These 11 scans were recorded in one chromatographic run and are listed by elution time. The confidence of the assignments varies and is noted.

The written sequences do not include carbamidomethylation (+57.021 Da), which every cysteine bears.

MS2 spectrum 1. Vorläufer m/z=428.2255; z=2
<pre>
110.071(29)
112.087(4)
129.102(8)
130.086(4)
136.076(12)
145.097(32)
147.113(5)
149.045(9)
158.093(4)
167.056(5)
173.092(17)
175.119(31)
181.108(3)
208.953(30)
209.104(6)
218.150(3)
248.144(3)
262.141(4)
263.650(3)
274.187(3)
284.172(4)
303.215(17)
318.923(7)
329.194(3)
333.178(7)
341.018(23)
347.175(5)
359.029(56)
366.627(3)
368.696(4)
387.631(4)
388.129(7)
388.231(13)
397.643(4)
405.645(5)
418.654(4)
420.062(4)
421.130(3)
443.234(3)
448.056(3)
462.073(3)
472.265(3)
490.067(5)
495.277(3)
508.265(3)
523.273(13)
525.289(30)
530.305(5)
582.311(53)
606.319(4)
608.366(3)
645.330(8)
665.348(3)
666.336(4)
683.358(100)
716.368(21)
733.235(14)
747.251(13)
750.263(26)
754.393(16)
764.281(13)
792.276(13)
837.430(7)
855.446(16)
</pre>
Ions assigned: 110.07 = Imm-H; 112.09 = Imm-R-NH3; 145.10 = a2; 158.09 = y1-NH3; 173.09 = b2; 175.12 = y1; 274.19 = y2; 333.18 = y6-H2O^2+; 368.70 = y7-H2O^2+; 388.23 = y3; 508.27 = y4-NH3; 525.29 = y4; 582.31 = y5; 665.35 = y6-H2O; 666.34 = y6-NH3; 683.36 = y6; 754.39 = y7; 855.45 = precursor
Best candidate: TATGHNVR (confident)
Calculated mass: 854.4359 Da; Precursor error: +0.7 ppm; Explained intensity: 48%; Observed mass: 854.436 Da

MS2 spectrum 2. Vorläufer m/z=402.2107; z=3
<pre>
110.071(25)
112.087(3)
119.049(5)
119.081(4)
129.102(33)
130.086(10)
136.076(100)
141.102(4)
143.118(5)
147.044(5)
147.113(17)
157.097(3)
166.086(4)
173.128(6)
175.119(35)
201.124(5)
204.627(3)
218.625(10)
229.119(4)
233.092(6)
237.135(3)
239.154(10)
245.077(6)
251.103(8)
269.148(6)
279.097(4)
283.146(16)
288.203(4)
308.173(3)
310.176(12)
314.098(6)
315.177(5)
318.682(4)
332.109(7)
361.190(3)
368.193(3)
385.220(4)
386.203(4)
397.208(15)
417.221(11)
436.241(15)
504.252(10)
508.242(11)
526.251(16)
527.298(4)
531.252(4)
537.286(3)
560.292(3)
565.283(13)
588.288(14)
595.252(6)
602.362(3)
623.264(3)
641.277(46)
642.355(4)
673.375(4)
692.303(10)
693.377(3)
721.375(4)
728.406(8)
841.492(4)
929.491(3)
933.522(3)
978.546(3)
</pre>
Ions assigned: 112.09 = Imm-R-NH3; 136.08 = Imm-Y; 175.12 = y1; 237.14 = b2-NH3; 417.22 = b3; 504.25 = y5; 560.29 = a5; 588.29 = b5
Best candidate: RPYGNLSGGQR (tentative)
Observed mass: 1203.610 Da

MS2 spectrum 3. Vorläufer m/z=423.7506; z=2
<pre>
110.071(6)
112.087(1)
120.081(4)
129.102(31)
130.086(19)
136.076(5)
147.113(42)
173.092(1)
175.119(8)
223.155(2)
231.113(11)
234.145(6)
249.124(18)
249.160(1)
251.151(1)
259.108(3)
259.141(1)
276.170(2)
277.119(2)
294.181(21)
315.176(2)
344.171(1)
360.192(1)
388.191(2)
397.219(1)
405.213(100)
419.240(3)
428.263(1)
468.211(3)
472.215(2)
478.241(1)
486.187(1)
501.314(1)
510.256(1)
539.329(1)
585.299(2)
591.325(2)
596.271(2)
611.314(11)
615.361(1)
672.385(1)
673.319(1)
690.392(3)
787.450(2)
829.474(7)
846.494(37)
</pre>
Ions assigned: 112.09 = Imm-R-NH3; 136.08 = Imm-Y; 175.12 = y1; 419.24 = b3; 428.26 = y4; 591.33 = y5; 615.36 = b5; 672.39 = b6; 690.39 = y6; 846.49 = precursor
Best candidate: RVYPVGR (fairly confident)
Calculated mass: 845.4872 Da; Precursor error: -0.6 ppm; Explained intensity: 17%; Observed mass: 845.487 Da

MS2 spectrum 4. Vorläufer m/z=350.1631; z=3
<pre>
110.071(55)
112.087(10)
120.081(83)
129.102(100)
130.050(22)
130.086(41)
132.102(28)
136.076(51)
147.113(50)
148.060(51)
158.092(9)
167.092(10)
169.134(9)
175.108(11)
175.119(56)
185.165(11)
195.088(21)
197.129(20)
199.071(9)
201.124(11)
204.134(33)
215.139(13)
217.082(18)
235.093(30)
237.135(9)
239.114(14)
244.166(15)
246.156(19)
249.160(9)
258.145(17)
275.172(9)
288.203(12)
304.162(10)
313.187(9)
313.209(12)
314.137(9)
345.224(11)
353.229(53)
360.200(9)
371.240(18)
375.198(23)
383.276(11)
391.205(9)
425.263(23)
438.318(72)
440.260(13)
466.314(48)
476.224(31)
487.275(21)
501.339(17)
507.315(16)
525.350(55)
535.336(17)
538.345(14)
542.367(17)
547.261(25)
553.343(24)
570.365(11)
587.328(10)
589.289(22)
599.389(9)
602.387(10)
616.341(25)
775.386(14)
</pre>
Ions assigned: no ion series assigned
Best candidate: none found
Observed mass: 1047.467 Da

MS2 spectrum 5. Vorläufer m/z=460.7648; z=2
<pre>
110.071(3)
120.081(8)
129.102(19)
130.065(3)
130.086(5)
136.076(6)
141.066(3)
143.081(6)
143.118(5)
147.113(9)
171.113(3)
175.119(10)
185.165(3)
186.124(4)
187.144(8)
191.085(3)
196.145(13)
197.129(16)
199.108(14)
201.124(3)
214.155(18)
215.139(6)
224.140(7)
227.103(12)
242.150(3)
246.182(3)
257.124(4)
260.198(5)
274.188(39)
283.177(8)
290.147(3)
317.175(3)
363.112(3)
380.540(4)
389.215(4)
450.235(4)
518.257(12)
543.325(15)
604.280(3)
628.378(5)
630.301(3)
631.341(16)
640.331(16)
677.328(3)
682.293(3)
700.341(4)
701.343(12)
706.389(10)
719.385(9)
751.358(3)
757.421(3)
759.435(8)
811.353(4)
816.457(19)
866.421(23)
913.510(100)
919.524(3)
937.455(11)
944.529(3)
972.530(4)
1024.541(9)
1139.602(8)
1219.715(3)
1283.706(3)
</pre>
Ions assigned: 136.08 = Imm-Y; 175.12 = y1; 187.14 = a2; 197.13 = b2-H2O; 215.14 = b2; 543.33 = y5; 706.39 = y6
Best candidate: TIYPIASR (tentative)
Observed mass: 919.515 Da
Likely interfering peptide: QLPEPGKLEDVR, charge 3, m/z 460.92; its peaks: 242.15 = b2; 274.19 = y2; 389.22 = y3; 518.26 = y4; 631.34 = y5; 759.44 = y6; 816.46 = y7; 913.51 = y8; 1139.60 = y10

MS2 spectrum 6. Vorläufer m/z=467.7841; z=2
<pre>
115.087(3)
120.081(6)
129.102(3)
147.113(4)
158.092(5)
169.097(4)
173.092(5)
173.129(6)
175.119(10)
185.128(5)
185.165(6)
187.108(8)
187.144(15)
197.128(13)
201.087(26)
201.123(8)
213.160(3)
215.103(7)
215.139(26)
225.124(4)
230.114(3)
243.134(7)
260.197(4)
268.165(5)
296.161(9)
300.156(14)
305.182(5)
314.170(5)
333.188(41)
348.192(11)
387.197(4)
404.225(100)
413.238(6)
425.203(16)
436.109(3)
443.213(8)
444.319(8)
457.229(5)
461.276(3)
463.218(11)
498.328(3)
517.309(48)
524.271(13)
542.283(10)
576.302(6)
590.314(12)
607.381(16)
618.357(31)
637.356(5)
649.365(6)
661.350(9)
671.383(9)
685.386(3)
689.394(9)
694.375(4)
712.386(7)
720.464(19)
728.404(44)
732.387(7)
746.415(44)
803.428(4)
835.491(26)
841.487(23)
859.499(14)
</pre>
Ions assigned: 129.10 = y1-H2O; 147.11 = y1; 187.11 = a2; 215.10 = b2; 260.20 = y2; 444.32 = y4; 607.38 = y5; 720.46 = y6; 835.49 = y7
Best candidate: VDIYALIK (fairly confident)
Calculated mass: 933.5535 Da; Precursor error: +0.1 ppm; Explained intensity: 12%; Observed mass: 933.554 Da

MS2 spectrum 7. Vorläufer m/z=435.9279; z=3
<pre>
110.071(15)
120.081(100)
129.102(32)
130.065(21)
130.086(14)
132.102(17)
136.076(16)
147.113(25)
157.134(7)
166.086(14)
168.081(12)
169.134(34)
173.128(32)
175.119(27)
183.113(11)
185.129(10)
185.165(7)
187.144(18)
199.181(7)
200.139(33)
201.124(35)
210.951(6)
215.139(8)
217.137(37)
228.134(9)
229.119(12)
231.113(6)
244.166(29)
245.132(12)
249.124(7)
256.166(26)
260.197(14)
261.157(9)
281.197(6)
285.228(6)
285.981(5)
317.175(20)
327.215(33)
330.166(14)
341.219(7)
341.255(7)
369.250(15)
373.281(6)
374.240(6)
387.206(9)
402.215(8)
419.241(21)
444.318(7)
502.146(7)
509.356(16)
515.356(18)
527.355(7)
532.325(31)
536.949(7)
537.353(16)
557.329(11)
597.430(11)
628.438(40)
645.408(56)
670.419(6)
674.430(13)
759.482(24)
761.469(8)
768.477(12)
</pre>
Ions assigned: 120.08 = Imm-F; 129.10 = y1-H2O; 130.09 = y1-NH3; 147.11 = y1; 261.16 = y2; 327.22 = b3; 374.24 = y3; 509.36 = a5; 537.35 = b5
Best candidate: RGIPIFTFINK (leaning)
Observed mass: 1304.762 Da

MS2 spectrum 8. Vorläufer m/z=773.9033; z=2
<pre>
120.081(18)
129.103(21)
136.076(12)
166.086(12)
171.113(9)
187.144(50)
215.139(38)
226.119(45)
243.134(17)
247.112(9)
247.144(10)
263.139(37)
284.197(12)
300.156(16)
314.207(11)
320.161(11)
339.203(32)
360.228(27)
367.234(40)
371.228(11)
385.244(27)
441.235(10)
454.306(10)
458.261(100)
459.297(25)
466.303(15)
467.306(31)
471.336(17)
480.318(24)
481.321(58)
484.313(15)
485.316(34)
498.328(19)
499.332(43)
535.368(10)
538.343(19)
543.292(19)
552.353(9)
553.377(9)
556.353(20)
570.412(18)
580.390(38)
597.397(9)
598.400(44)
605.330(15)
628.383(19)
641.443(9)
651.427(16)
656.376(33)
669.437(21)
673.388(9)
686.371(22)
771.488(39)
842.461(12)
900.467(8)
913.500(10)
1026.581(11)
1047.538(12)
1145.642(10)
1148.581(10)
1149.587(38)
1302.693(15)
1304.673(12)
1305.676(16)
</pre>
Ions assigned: no ion series assigned
Best candidate: no peptide assigned
Observed mass: 1545.792 Da

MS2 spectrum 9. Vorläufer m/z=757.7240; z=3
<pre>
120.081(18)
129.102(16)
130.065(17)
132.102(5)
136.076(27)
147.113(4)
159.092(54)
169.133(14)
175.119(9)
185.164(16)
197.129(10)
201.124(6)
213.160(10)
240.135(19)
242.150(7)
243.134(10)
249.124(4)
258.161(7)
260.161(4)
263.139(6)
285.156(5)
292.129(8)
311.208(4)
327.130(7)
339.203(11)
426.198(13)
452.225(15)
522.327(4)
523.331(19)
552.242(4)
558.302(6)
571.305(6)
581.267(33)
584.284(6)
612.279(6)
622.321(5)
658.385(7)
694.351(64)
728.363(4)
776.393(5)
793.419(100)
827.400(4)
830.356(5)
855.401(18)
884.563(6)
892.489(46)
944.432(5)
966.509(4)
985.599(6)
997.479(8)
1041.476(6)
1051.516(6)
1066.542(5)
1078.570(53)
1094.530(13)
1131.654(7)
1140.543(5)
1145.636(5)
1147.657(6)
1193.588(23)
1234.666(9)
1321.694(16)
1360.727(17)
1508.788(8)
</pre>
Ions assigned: 136.08 = Imm-Y; 159.09 = Imm-W; 169.13 = internal PV-CO; 175.12 = y1; 185.16 = internal VI-CO; 197.13 = internal PV; 213.16 = internal VI; 240.14 = b3; 243.13 = internal IE; 311.21 = a4; 327.13 = internal PGGD; 339.20 = b4; 426.20 = internal PGGDV; 452.23 = y3; 581.27 = y4; 612.28 = internal PGGDVW; 694.35 = y5; 776.39 = y6-NH3; 793.42 = y6; 892.49 = y7; 1078.57 = y8; 1094.53 = b12; 1193.59 = b13; 1234.67 = y10; 1321.69 = y11
Best candidate: AAPVPGGDVWSGVWVVIEYNR (confident)
Calculated mass: 2270.1484 Da; Precursor error: +0.8 ppm; Explained intensity: 67%; Observed mass: 2270.150 Da

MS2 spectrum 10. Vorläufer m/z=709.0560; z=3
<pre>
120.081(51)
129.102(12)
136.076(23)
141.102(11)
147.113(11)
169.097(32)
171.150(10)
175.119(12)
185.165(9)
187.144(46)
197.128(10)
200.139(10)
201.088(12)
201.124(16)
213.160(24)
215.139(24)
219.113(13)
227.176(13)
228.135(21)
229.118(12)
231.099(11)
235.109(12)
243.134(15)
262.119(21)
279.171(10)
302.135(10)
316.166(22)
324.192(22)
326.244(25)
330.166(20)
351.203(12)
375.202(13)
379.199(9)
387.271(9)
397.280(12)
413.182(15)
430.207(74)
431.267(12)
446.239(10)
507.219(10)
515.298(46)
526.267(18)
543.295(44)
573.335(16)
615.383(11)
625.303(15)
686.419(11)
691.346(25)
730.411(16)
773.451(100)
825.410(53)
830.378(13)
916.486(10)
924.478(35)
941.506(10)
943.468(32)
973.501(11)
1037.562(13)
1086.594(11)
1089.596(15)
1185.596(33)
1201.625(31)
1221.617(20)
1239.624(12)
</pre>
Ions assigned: 120.08 = b2-NH3^2+; 175.12 = y1; 387.27 = y3; 573.34 = y5; 686.42 = y6; 773.45 = y7; 825.41 = b7; 924.48 = b8; 1037.56 = b9; 1221.62 = b11-H2O; 1239.62 = b11
Best candidate: VRDPIEDVLDSISLADLVR (confident)
Calculated mass: 2124.1426 Da; Precursor error: +1.7 ppm; Explained intensity: 25%; Observed mass: 2124.146 Da

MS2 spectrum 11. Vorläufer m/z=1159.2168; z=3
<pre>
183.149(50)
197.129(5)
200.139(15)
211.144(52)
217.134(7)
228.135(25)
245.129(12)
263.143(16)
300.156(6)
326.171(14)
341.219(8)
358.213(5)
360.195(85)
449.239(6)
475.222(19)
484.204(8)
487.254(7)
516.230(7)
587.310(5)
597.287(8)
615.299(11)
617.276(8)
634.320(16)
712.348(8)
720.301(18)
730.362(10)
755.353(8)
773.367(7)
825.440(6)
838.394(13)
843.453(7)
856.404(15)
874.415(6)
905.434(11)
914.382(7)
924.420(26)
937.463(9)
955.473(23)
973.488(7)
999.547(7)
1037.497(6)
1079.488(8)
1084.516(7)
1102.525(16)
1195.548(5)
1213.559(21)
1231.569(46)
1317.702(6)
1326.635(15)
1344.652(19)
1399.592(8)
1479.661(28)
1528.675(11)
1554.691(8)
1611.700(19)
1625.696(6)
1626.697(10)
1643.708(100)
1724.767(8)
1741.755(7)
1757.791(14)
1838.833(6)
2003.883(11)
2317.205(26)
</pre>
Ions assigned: 183.15 = internal IP-CO; 211.14 = internal IP; 217.13 = internal PF-CO; 245.13 = internal PF; 263.14 = y2; 300.16 = b3; 326.17 = internal LDP; 358.21 = internal IPF; 360.20 = y3; 475.22 = y4; 487.25 = internal PFLE; 516.23 = b5; 597.29 = b6-H2O; 615.30 = b6; 720.30 = internal PCFSLD; 755.35 = b8-H2O; 773.37 = b8; 856.40 = b9-H2O; 874.42 = b9; 955.47 = b10-H2O; 973.49 = b10; 1079.49 = y9; 1084.52 = b11-H2O; 1102.53 = b11; 1213.56 = b12-H2O; 1231.57 = b12; 1326.64 = b13-H2O; 1344.65 = b13
Best candidate: IADESVGTTVEEIIPFLEENGH(ox)PCFSLDPLM (tentative); else IADESVGTTVEEIIP(ox)FLEENGHPCFSLDPLM (doubtful)
The fragments leave the site open.
Observed mass: 3474.629 Da

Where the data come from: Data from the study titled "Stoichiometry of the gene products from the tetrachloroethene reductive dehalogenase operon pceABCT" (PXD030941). Cleavage enzyme: trypsin. Acquisition instrument: Orbitrap Exploris 480.